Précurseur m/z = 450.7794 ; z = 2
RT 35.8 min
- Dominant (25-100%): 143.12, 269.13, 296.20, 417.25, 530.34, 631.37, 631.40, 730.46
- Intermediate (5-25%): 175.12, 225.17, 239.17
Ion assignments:
y(1) 175.12
y(3) 417.25
y(4) 530.34
y(5) 631.37
a(2) 143.12
Matches:
1) GIVTLLER (prob. 99%)
Mods: none
Chemical formula: C40H73N11O12
Monoisotopic mass: 899.5440 Da
Error: +0.3 ppm
Explained intensity: 49%
Bonds covered: 4 of 7
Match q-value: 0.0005
Source protein: Bifunctional protein FolD (folD, Q8XCT6)
Position in protein: 145-152

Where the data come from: The proteins underwent trypsin digestion. Instrument of acquisition: TripleTOF 5600.